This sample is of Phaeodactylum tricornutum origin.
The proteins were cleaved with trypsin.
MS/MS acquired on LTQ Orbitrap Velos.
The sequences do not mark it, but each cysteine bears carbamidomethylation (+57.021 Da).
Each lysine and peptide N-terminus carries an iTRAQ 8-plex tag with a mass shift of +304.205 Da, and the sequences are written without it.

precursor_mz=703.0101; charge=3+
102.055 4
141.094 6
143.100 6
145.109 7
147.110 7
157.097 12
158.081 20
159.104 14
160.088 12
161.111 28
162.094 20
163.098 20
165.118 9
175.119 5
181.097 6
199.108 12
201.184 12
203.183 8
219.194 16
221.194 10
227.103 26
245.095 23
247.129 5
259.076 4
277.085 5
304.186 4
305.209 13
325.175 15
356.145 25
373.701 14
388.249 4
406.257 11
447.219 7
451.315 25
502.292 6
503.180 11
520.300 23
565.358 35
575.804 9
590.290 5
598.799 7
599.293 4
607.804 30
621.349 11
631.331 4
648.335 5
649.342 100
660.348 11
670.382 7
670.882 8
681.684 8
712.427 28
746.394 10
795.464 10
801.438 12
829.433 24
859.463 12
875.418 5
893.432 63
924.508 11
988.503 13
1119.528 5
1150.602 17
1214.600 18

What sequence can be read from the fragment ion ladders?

Charge 3+ and m/z 703.0101 put the neutral mass of the precursor at 2106.008 Da.

The y-ion series, read from the C-terminus, with a start of 19.018 (water plus a proton):
y1 451.315: +432.297 = K(+304.21)
y2 565.358: +114.043 = N
y3 712.427: +147.069 = F
y4 859.463: +147.036 = M(+15.99)
y5 988.503: +129.040 = E
y7 1214.600: +226.097 = possibly E + P (order not shown)
Last y -> MH+ (whole peptide): 892.42 = a gap of unknown composition

The b-ion series, read from the N-terminus, with a start of 1.007 (one proton):
b1 406.257: +405.250 = T with the terminal +304.21
b2 520.300: +114.043 = N
b3 649.342: +129.042 = E
b4 746.394: +97.052 = P
b5 893.432: +147.038 = M(+15.99)
b7 1119.528: +226.096 = possibly E + P (order not shown)

Reading, N- to C-terminus: TNEPM[+15.9949][226.096]EM[+15.9949]FNK (unresolved stretches are given as masses).

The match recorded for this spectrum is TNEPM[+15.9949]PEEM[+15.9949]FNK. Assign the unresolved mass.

226.096: PE, 226.095 by calculation
The peptide's calculated mass is 2106.022 Da.

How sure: high, 99%
Matched peaks: 649.342 b3+, 893.432 b5+, 565.358 y2+, 607.804 y7++, 712.427 y3+, 227.103 internal EP, 356.145 internal PEE, 451.315 y1+, 829.433 b5-CH4SO+, 520.300 b2+, 245.095 internal PM[+15.9949], 1214.600 y7+, 1150.602 y7-CH4SO+, 305.209 tag ion, 988.503 y5+, 859.463 y4+, 199.108 internal EP-CO, 406.257 b1+, 924.508 y5-CH4SO+, 621.349 a3+, 503.180 internal M[+15.9949]PEE, 746.394 b4+, 795.464 y4-CH4SO+, 575.804 y7-CH4SO++, 598.799 y7-H2O++, 502.292 b2-H2O+, 1119.528 b7+, 875.418 b5-H2O+, 277.085 internal EM[+15.9949], 259.076 internal EM[+15.9949]-H2O, 102.055 E immonium, 599.293 y7-NH3++, 631.331 b3-H2O+